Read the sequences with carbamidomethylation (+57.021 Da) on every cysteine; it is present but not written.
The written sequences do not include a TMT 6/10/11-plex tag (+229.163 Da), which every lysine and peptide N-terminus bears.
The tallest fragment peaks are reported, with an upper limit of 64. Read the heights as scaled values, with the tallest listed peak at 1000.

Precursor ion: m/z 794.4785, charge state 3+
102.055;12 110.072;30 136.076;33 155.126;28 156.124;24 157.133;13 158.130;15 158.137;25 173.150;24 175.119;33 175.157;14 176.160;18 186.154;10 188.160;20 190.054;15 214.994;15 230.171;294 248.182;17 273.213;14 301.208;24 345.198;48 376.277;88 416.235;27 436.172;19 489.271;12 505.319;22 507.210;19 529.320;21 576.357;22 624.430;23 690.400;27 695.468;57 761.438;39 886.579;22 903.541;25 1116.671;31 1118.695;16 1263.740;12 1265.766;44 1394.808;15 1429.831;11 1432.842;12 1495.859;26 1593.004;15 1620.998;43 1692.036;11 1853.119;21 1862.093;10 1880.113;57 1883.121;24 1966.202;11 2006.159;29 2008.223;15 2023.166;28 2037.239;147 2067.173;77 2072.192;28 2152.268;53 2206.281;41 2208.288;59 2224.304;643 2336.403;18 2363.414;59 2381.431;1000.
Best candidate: DALKTEFKANAEK - 0.99
Formula: C96[13C]16H185N21[15N]4O30; Precursor mass error: -0.0 ppm; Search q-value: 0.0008; Order taken from the database: none
Peak identities: 102.055 -> E immonium, 230.171 -> tag ion, 345.198 -> b1, 376.277 -> y1, 416.235 -> b2, 505.319 -> y2, 529.320 -> b3, 576.357 -> y3, 690.400 -> y4, 761.438 -> y5, 886.579 -> b4, 903.541 -> b10^2, 1116.671 -> b6, 1118.695 -> y6, 1263.740 -> b7, 1265.766 -> y7, 1394.808 -> y8, 1495.859 -> y9, 1593.004 -> a8, 1620.998 -> b8, 1692.036 -> b9, 1853.119 -> y10, 1966.202 -> y11, 2006.159 -> b12, 2037.239 -> y12, 2381.431 -> parent

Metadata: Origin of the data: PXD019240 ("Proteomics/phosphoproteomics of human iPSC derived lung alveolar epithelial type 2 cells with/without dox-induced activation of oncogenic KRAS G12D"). The sample is from Homo sapiens. Recorded for this sample: strain: iPSC line with NKX2-1 GFP and SFTPC tdTomato reporters; material: iPSC-derived alveolar epithelial type 2 cells; genotype: doxycycline-inducible KRAS G12D in AAVS1; extract: whole proteome; tmt mix: doxycycline vs vehicle. Digested with trypsin. Measurements were performed with Q Exactive HF-X as the instrument. Processing: isotope clusters collapsed and converted to charge 1; other peaks left as measured.